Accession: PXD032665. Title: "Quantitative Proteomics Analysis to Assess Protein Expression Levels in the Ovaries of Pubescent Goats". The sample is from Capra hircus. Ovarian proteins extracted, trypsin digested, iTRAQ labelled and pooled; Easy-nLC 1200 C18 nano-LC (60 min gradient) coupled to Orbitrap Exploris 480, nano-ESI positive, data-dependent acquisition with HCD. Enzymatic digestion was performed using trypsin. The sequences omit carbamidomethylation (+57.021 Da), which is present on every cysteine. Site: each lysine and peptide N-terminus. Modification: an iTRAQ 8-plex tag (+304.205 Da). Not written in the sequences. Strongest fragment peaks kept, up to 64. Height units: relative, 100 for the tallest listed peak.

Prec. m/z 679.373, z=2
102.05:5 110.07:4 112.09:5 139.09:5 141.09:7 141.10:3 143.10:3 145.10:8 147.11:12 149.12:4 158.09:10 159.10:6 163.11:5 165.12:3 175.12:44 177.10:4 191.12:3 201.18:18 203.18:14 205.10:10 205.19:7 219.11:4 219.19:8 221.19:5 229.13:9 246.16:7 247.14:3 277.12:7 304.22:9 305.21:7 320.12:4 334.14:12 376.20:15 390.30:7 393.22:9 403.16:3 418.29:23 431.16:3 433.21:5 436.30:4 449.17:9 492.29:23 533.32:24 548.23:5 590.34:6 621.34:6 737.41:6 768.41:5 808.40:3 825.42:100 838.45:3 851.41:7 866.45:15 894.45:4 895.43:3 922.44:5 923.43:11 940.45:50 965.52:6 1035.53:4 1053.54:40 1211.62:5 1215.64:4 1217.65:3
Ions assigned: 112.09 imm R-NH3, 158.09 y1-NH3, 175.12 y1, 177.10 int(GF-CO), 205.10 int(GF), 305.21 tag ion, 320.12 int(DGF), 376.20 y6-NH3++, 390.30 a1, 418.29 b1, 533.32 b2, 590.34 b3, 621.34 y5, 737.41 b4, 768.41 y6, 808.40 y7-NH3, 825.42 y7, 922.44 y8-H2O, 923.43 y8-NH3, 940.45 y8
Interpretation: LDGFSVLM[Oxidation]R
Certainty: very high, 98%
Not ruled out: n/a
Modifications: oxidation on M8 | Formula: C53[13C]7H100N15[15N]O17S | Bonds covered: 5 of 8 | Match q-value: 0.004 | Neutral mass: 1356.731 Da | Stretches of unproven order: S5-M8